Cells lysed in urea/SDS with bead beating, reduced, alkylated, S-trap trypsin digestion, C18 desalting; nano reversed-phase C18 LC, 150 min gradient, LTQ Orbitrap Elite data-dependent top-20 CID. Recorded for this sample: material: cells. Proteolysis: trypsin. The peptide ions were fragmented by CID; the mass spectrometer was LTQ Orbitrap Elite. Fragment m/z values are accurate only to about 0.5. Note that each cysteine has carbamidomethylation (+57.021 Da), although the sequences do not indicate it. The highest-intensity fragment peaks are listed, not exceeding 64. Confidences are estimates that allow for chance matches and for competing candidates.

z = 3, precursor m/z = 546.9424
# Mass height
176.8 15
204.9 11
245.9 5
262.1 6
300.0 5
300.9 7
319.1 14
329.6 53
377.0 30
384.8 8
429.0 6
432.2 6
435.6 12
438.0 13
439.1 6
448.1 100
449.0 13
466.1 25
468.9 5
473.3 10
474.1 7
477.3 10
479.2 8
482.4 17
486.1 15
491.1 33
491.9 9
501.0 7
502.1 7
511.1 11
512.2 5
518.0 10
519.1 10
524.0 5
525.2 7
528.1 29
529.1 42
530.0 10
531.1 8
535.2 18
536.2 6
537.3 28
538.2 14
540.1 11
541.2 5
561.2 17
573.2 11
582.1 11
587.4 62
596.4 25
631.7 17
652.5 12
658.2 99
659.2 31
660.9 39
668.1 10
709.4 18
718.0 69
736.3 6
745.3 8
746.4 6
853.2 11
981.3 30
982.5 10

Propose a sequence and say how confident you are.
GFNFSDGKQPLAMAR
Reliability: 99%

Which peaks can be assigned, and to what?
y2 245.9
y3 377.0
y4 448.1
y5 561.2
y6 658.2
y6^2 329.6
y9^2 486.1
y11^2 587.4
y12^2 660.9
y13^2 718.0
y14^3 528.1
b2 204.9
b3 319.1
b4 466.1
b6 668.1
b8 853.2
b9 981.3
b9^2 491.1
b11^2 596.4
b12^2 631.7
b3-18 300.9
y6 M+1 659.2
b9 M+1 982.5

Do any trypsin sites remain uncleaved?
Cleavage did not occur after K8; the total is 1.

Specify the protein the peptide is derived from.
Iron(3+)-hydroxamate-binding protein FhuD (fhuD, P07822), residues 121 to 135.

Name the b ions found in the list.
b2, b3, b4, b6, b8, b9, b11 and b12.

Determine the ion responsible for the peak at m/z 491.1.
The ion b9^2 accounts for m/z 491.1: the first 9 residues (GFNFSDGKQ), charge 2+.